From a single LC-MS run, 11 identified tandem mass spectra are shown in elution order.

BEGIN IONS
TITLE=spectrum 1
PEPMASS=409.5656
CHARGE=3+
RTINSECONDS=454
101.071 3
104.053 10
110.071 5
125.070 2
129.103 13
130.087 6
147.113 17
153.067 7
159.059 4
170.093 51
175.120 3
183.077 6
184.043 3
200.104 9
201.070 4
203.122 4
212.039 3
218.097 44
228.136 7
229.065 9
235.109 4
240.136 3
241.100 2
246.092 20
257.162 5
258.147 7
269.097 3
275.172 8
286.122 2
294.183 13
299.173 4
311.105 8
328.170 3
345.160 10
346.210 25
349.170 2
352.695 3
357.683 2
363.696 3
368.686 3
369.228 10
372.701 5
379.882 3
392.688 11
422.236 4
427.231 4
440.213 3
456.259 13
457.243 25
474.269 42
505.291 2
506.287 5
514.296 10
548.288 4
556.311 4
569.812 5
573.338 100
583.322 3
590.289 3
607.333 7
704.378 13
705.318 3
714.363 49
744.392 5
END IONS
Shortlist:
#1 AQAIVHTHPPR	0.90
Modifications: none
Calculated monoisotopic mass: 1225.6680 Da
Precursor error: +5.7 ppm
Bonds covered: 7 of 10
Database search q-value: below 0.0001
From protein: TsaA-like domain-containing protein (DVU_0158, Q72FQ5)
Location: 232-242
Peaks accounted for:
175.120: y(1)
369.228: y(3)
506.287: y(4)
607.333: y(5)
744.392: y(6)
372.701: y(6)^2
422.236: y(7)^2
514.296: y(9)^2
200.104: b(2)
363.696: y(6)-H2O^2
505.291: y(9)-H2O^2
569.812: y(10)-NH3^2
183.077: b(2)-NH3
704.378: b(7)-NH3
352.695: b(7)-NH3^2
101.071: imm(Q)
110.071: imm(H)
Likely interfering peptide: NMVQAQK [z=2] - y(1) 147.113, b(2) 246.092, y(2) 275.172, b(3) 345.160, y(3) 346.210, y(4) 474.269, y(5) 573.338

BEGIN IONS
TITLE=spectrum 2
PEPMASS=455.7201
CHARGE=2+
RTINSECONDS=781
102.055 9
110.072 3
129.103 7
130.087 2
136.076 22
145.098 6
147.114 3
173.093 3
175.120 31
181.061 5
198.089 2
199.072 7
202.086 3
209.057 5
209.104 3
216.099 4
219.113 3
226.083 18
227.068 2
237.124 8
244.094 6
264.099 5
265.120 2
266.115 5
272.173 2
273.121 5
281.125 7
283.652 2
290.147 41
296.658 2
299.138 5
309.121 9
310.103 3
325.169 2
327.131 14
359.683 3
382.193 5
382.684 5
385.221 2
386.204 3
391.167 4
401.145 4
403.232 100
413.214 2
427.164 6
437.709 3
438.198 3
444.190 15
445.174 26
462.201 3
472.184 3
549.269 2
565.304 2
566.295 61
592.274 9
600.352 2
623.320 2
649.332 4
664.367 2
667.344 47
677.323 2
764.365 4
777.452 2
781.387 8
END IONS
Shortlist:
#1 ENTYLDR	0.99
Modifications: none
Calculated monoisotopic mass: 909.4192 Da
Precursor error: +7.1 ppm
Bonds covered: 6 of 6
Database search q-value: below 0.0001
From protein: Hydroxylamine reductase (hcp, P31101)
Location: 319-325
Peaks accounted for:
175.120: y(1)
290.147: y(2)
403.232: y(3)
566.295: y(4)
283.652: y(4)^2
667.344: y(5)
781.387: y(6)
244.094: b(2)
273.121: y(2)-NH3
385.221: y(3)-H2O
386.204: y(3)-NH3
549.269: y(4)-NH3
649.332: y(5)-H2O
325.169: y(5)-H2O^2
764.365: y(6)-NH3
382.193: y(6)-H2O^2
382.684: y(6)-NH3^2
226.083: b(2)-H2O
227.068: b(2)-NH3
327.131: b(3)-H2O
102.055: a(1)
216.099: a(2)
237.124: TY-CO internal
265.120: TY internal
136.076: imm(Y)

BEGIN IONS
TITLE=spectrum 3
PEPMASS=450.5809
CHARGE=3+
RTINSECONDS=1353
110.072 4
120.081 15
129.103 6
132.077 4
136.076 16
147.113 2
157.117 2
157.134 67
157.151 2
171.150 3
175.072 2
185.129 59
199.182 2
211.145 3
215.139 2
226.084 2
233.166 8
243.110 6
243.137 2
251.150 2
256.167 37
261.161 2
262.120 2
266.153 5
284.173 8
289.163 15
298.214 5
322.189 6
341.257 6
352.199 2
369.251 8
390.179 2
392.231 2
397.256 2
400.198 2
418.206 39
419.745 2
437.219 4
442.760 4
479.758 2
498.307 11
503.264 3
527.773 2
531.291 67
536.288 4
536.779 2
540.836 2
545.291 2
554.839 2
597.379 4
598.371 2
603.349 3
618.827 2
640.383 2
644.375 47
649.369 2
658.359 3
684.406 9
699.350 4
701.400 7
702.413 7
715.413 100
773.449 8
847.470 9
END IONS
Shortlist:
#1 LFNQYSVTIHK	0.99
Modifications: none
Calculated monoisotopic mass: 1348.7139 Da
Precursor error: +5.1 ppm
Bonds covered: 9 of 10
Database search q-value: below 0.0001
From protein: Zinc resistance-associated protein (DVU_0036, Q72G25)
Location: 56-66
Peaks accounted for:
147.113: y(1)
284.173: y(2)
397.256: y(3)
498.307: y(4)
597.379: y(5)
684.406: y(6)
847.470: y(7)
545.291: y(9)^2
618.827: y(10)^2
261.161: b(2)
503.264: b(4)
129.103: y(1)-H2O
479.758: y(8)-NH3^2
536.288: y(9)-H2O^2
536.779: y(9)-NH3^2
233.166: a(2)
110.072: imm(H)
120.081: imm(F)
136.076: imm(Y)
Likely interfering peptide: ALALIEGRG [z=2] - b(2) 185.129, b(3) 256.167, y(3) 289.163, b(4) 369.251, y(4) 418.206, y(5) 531.291, y(6) 644.375, y(7) 715.413

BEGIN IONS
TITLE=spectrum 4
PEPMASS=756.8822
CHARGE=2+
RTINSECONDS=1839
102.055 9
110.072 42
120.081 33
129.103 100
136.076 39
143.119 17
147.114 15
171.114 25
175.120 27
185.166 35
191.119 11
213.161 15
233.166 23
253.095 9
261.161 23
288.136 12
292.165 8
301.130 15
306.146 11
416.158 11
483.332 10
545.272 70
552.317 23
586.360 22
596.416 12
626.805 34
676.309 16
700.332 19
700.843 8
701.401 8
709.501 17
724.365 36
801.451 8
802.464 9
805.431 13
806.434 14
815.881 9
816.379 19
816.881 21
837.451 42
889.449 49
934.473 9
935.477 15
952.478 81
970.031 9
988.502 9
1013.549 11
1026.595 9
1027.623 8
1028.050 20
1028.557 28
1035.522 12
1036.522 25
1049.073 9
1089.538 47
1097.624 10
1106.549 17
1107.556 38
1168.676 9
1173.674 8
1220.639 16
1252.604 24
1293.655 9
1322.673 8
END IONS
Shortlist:
#1 IFYHDIGDYLTR	0.99
Modifications: none
Calculated monoisotopic mass: 1511.7409 Da
Precursor error: +5.9 ppm
Bonds covered: 8 of 11
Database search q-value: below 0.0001
From protein: Adenine specific DNA methyltransferase, putative (DVU_2175, Q72A22)
Location: 1139-1150
Peaks accounted for:
175.120: y(1)
552.317: y(4)
724.365: y(6)
837.451: y(7)
952.478: y(8)
1089.538: y(9)
545.272: y(9)^2
1252.604: y(10)
626.805: y(10)^2
700.332: y(11)^2
261.161: b(2)
676.309: b(5)
934.473: y(8)-H2O
233.166: a(2)
143.119: IG-CO internal
171.114: IG internal
253.095: HD internal
301.130: YH internal
416.158: YHD internal
110.072: imm(H)
120.081: imm(F)
136.076: imm(Y)
Likely interfering peptide: KAAVILISDGEANVGMDPVTAAK [z=3] - y(1) 147.114, b(5) 483.332, y(6) 586.360, b(6) 596.416, b(7) 709.501, y(9) 889.449, b(11) 1097.624

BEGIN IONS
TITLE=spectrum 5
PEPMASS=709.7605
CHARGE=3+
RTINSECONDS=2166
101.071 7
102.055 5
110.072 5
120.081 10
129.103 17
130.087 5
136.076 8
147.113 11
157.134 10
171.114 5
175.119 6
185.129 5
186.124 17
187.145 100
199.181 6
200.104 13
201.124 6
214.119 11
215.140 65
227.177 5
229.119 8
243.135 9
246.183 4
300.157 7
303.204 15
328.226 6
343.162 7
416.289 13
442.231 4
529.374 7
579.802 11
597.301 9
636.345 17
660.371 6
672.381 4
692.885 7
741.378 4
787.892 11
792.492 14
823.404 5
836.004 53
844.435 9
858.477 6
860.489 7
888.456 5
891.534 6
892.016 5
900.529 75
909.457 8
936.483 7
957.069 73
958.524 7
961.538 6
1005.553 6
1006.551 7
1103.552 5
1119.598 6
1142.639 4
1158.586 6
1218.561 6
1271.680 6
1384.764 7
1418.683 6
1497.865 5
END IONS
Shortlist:
#1 TLIESGIRPQYNLIIIGVK	0.99
Modifications: none
Calculated monoisotopic mass: 2126.2463 Da
Precursor error: +6.3 ppm
Bonds covered: 9 of 18
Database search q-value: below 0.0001
From protein: Potassium uptake protein, TrkA family (DVU_1606, Q72BM9)
Location: 294-312
Peaks accounted for:
147.113: y(1)
246.183: y(2)
303.204: y(3)
416.289: y(4)
529.374: y(5)
792.492: y(14)^2
836.004: y(15)^2
900.529: y(16)^2
957.069: y(17)^2
215.140: b(2)
328.226: b(3)
129.103: y(1)-H2O
130.087: y(1)-NH3
892.016: y(16)-NH3^2
187.145: a(2)
171.114: GI internal
199.181: LI-CO internal
227.177: LI internal
243.135: IE internal
101.071: imm(Q)
102.055: imm(E)
136.076: imm(Y)
Likely interfering peptide: NVEVIGVSIDSQFTHAAWR [z=3] - y(1) 175.119, b(2) 214.119, b(3) 343.162, b(4) 442.231, y(7) 888.456, y(12) 1418.683

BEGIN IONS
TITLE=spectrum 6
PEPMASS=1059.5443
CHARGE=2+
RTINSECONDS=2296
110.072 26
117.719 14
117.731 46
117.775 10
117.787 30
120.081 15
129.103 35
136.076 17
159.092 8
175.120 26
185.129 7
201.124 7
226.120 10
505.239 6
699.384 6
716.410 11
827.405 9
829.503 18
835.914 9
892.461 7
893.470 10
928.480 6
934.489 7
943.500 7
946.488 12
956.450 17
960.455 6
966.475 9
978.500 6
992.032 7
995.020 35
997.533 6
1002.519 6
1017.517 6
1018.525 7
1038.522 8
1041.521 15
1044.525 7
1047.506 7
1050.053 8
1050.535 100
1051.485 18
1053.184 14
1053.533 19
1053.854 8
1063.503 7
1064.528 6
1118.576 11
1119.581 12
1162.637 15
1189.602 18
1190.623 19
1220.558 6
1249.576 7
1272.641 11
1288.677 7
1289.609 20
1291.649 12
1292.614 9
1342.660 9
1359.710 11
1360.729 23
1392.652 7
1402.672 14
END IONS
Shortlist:
#1 EGLQNREEGFELPLMSLR	0.90
Modifications: none
Calculated monoisotopic mass: 2117.0575 Da
Precursor error: +7.8 ppm
Bonds covered: 6 of 17
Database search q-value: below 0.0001
From protein: Lon protease (lon, Q72CE6)
Location: 7-24
Peaks accounted for:
175.120: y(1)
716.410: y(6)
829.503: y(7)
1162.637: y(10)
995.020: y(17)^2
827.405: b(7)
956.450: b(8)
1402.672: b(12)
699.384: y(6)-NH3
1050.535: precursor-H2O^2
120.081: imm(F)

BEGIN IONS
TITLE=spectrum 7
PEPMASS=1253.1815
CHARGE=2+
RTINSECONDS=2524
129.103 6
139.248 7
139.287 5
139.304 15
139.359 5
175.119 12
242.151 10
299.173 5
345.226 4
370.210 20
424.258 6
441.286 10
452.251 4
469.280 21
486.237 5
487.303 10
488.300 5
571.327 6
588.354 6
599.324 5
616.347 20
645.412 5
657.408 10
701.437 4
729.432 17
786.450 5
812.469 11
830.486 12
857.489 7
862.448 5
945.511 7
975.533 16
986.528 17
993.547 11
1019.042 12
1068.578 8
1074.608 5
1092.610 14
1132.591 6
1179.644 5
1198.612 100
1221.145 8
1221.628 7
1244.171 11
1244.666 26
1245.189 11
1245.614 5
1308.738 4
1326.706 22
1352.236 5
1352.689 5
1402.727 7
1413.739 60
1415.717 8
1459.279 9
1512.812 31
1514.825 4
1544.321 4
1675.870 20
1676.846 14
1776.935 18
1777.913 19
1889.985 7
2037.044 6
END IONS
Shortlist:
#1 AGLQVFLTYVSKPDEAEAVAAGIR	0.99
Modifications: none
Calculated monoisotopic mass: 2504.3275 Da
Precursor error: +8.4 ppm
Bonds covered: 17 of 23
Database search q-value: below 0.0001
From protein: 3-oxoacyl-[acyl-carrier-protein] reductase (fabG, Q72CS7)
Location: 28-51
Peaks accounted for:
175.119: y(1)
345.226: y(3)
487.303: y(5)
657.408: y(7)
786.450: y(8)
857.489: y(9)
986.528: y(10)
1198.612: y(12)
1326.706: y(13)
1413.739: y(14)
1512.812: y(15)
1675.870: y(16)
1776.935: y(17)
1889.985: y(18)
945.511: y(18)^2
1019.042: y(19)^2
1068.578: y(20)^2
242.151: b(3)
370.210: b(4)
469.280: b(5)
616.347: b(6)
729.432: b(7)
830.486: b(8)
993.547: b(9)
1092.610: b(10)
1179.644: b(11)
452.251: b(5)-NH3
599.324: b(6)-NH3
812.469: b(8)-H2O
975.533: b(9)-H2O
1074.608: b(10)-H2O
441.286: a(5)
588.354: a(6)
701.437: a(7)
1244.171: precursor-H2O^2
1244.666: precursor-NH3^2
299.173: GLQ internal

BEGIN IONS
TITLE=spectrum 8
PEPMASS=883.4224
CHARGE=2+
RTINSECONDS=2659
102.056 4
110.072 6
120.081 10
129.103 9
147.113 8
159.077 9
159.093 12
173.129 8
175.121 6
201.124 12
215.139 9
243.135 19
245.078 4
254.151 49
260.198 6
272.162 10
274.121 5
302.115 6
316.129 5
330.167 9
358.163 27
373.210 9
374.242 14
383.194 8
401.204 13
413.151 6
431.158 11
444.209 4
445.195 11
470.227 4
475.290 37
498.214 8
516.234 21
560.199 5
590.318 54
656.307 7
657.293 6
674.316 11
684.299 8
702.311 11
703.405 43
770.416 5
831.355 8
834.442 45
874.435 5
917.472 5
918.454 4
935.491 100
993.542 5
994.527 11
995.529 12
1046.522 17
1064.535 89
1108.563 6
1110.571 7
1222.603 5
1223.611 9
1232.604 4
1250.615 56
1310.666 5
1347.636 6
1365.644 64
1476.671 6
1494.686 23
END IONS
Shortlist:
#1 ASLEDWETMIDTNLK	0.99
Modifications: none
Calculated monoisotopic mass: 1764.8240 Da
Precursor error: +3.5 ppm
Bonds covered: 13 of 14
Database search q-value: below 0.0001
From protein: Oxidoreductase, short-chain dehydrogenase/reductase family (DVU_1784, Q72B54)
Location: 97-111
Peaks accounted for:
147.113: y(1)
260.198: y(2)
374.242: y(3)
475.290: y(4)
590.318: y(5)
703.405: y(6)
834.442: y(7)
935.491: y(8)
1064.535: y(9)
1250.615: y(10)
1365.644: y(11)
1494.686: y(12)
159.077: b(2)
272.162: b(3)
401.204: b(4)
516.234: b(5)
702.311: b(6)
831.355: b(7)
129.103: y(1)-H2O
917.472: y(8)-H2O
1046.522: y(9)-H2O
1232.604: y(10)-H2O
1347.636: y(11)-H2O
674.316: y(11)-H2O^2
1476.671: y(12)-H2O
254.151: b(3)-H2O
383.194: b(4)-H2O
684.299: b(6)-H2O
373.210: a(4)
173.129: SL-CO internal
201.124: SL internal
215.139: LE-CO internal
243.135: LE internal
245.078: ED internal
274.121: DW-CO internal
302.115: DW internal
316.129: WE internal
330.167: SLE internal
358.163: LED internal
431.158: EDW internal
444.209: IDTN internal
445.195: SLED internal
560.199: EDWE internal
102.056: imm(E)
159.093: imm(W)

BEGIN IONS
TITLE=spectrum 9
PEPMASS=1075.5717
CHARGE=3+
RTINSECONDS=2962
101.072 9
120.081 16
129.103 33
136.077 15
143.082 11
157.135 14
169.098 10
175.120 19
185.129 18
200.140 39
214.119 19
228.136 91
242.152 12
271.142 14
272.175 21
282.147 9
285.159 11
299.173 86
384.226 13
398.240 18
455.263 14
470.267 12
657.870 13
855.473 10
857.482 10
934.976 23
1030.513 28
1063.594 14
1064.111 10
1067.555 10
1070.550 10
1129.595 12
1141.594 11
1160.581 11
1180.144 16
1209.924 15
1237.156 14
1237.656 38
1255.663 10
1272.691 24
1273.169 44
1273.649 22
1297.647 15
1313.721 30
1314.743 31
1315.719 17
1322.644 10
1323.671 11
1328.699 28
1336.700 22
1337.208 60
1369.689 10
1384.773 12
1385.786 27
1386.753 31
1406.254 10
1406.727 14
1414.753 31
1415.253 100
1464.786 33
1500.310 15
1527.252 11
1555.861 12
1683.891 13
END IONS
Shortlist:
#1 NLAVGVQADTMTEVLQGIAPGEKVVVEGLMR	0.90
Modifications: none
Calculated monoisotopic mass: 3223.6945 Da
Precursor error: -0.4 ppm
Bonds covered: 8 of 30
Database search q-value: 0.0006
From protein: Efflux transporter, RND family, MFP subunit (DVU_0437, Q72EY1)
Location: 365-395
Peaks accounted for:
175.120: y(1)
1313.721: y(12)
1384.773: y(13)
1555.861: y(30)^2
228.136: b(2)
299.173: b(3)
398.240: b(4)
455.263: b(5)
282.147: b(3)-NH3
200.140: a(2)
242.152: GIA internal
285.159: GVQ internal
384.226: VGVQ internal
101.072: imm(Q)

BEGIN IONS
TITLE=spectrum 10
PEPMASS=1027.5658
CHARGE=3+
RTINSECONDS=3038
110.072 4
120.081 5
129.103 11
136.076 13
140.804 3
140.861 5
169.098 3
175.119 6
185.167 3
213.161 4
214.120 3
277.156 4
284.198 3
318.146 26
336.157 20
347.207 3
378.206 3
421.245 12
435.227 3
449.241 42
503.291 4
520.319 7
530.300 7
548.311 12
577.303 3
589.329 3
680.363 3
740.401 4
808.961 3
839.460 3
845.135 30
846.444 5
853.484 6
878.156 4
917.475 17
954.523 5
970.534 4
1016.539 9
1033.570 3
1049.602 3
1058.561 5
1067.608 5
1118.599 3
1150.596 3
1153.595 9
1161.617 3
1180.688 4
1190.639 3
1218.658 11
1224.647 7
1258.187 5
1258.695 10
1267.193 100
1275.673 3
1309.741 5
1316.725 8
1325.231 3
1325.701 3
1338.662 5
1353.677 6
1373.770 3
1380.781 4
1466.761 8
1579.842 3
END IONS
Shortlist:
#1 ATYLVPGGGTKELLTILEAHVAQEIETAR	0.99
Modifications: none
Calculated monoisotopic mass: 3079.6554 Da
Precursor error: +6.6 ppm
Bonds covered: 15 of 28
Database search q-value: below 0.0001
From protein: Glu/Leu/Phe/Val dehydrogenase family protein (DVU_0964, Q72DG5)
Location: 91-119
Peaks accounted for:
175.119: y(1)
347.207: y(3)
589.329: y(5)
846.444: y(7)
1016.539: y(9)
1153.595: y(10)
577.303: y(10)^2
1224.647: y(11)
1353.677: y(12)
1466.761: y(13)
1579.842: y(14)
1218.658: y(23)^2
1267.193: y(24)^2
1316.725: y(25)^2
336.157: b(3)
449.241: b(4)
548.311: b(5)
917.475: b(10)
1258.187: y(24)-H2O^2
1258.695: y(24)-NH3^2
318.146: b(3)-H2O
530.300: b(5)-H2O
421.245: a(4)
185.167: LV-CO internal
213.161: LV internal
277.156: YL internal
378.206: TYL internal
110.072: imm(H)
136.076: imm(Y)

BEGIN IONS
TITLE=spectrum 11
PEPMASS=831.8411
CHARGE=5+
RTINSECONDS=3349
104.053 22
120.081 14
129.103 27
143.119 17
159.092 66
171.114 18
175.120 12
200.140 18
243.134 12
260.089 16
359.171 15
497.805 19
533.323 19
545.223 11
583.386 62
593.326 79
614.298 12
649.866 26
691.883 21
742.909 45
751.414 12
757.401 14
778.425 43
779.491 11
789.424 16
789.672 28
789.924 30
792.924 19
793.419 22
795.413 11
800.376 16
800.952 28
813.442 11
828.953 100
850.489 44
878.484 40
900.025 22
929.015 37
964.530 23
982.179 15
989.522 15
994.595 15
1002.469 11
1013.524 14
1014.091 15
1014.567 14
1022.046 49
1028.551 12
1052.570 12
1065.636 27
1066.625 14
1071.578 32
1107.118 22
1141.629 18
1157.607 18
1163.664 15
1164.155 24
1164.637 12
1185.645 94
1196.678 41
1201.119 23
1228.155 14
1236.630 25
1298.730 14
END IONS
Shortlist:
#1 KVELLPVSAGAMWMAVASGDVDATVTAWLPVTHGDYLKR	0.99
Modifications: none
Calculated monoisotopic mass: 4154.1333 Da
Precursor error: +8.6 ppm
Bonds covered: 23 of 38
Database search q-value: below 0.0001
From protein: Glycine/betaine/L-proline ABC transporter, periplasmic-binding protein (DVU_2297, Q729Q3)
Location: 57-95
Peaks accounted for:
175.120: y(1)
751.414: y(6)
989.522: y(8)
1185.645: y(10)
593.326: y(10)^2
1298.730: y(11)
649.866: y(11)^2
742.909: y(12)^2
778.425: y(13)^2
828.953: y(14)^2
878.484: y(15)^2
929.015: y(16)^2
964.530: y(17)^2
1022.046: y(18)^2
1071.578: y(19)^2
1157.607: y(21)^2
1201.119: y(22)^2
1236.630: y(23)^2
583.386: b(5)
994.595: b(10)
497.805: b(10)^2
1065.636: b(11)
533.323: b(11)^2
1196.678: b(12)
691.883: b(13)^2
757.401: b(14)^2
792.924: b(15)^2
200.140: y(3)-NH3^2
1013.524: y(18)-NH3^2
143.119: AV-CO internal
171.114: AV internal
243.134: EL internal
260.089: SGD internal
359.171: TAW internal
104.053: imm(M)
159.092: imm(W)
793.419: b(15)^2 isotope

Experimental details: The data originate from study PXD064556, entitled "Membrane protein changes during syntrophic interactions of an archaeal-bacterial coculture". Species listed for the study: Nitratidesulfovibrio vulgaris str. Hildenborough and Methanococcus maripaludis S2. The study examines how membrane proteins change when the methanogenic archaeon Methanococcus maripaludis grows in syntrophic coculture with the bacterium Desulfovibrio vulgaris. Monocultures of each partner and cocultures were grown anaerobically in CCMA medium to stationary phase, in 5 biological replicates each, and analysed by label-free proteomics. Recorded for this sample: material: whole cells; medium: CCMA medium, anaerobic, 37 °C; time: stationary phase. Proteolysis: trypsin. MS2 spectra: HCD, acquired on Orbitrap Exploris 480.